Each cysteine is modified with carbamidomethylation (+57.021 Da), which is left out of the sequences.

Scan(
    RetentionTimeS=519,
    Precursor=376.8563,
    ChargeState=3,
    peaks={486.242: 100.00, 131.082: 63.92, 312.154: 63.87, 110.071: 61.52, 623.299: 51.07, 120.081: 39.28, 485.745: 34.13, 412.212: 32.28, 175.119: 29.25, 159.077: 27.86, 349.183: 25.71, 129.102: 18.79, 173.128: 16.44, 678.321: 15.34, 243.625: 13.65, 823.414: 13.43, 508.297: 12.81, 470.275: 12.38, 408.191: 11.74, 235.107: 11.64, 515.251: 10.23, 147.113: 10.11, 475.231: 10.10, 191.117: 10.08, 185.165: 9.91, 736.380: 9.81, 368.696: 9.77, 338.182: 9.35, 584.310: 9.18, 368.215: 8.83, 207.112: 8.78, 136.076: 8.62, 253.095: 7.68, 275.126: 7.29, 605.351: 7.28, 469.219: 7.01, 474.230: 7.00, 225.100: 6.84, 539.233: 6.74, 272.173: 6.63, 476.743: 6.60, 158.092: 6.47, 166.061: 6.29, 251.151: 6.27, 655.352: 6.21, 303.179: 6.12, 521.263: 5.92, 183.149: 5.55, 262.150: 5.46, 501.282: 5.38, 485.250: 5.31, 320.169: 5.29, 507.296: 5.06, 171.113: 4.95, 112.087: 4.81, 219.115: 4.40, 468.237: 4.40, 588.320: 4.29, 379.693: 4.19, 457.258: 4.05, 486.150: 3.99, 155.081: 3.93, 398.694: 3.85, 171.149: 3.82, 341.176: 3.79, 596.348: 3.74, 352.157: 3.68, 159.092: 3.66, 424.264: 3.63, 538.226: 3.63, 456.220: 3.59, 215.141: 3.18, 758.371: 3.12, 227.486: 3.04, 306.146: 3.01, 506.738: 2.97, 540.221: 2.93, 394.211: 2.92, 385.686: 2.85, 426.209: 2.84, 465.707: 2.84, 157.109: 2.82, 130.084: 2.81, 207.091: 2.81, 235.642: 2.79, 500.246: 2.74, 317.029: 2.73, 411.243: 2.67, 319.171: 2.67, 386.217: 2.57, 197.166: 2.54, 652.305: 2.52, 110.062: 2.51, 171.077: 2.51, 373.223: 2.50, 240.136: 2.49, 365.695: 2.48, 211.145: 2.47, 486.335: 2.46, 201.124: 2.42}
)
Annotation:
110.07  imm(H)
112.09  imm(R-NH3)
120.08  imm(F)
131.08  a2
157.11  y1-H2O
158.09  y1-NH3
159.08  b2
173.13  internal SI-CO
175.12  y1
191.12  internal AF-CO
201.12  internal SI
207.11  internal FS-CO
219.12  internal AF
225.10  internal HS
235.11  internal FS
243.63  y4²⁺
251.15  internal IH
262.15  y2
275.13  internal HH
306.15  b3
312.15  y5²⁺
320.17  internal SIH-H2O
338.18  internal SIH
349.18  y3
368.70  y6²⁺
412.21  y7²⁺
469.22  y4-NH3
476.74  y8-H2O²⁺
485.25  internal FSIH
485.75  y8²⁺
486.24  y4
521.26  y9²⁺
623.30  y5
736.38  y6
823.41  y7
Assignment: SAFSIHHSSR 99%
Modified residues: none
Theoretical neutral mass: 1127.5472 Da
Share of listed intensity explained: 68%
From protein: Sad1 and UNC84 domain containing 1 (SUN1, A0AAA9TPL0)
Neutral mass: 1127.547 Da
Order not shown by the fragments: none

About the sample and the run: The sample originates from Bos taurus. Cleavage enzyme: trypsin. The spectra come from Q Exactive HF, and fragmentation was by HCD.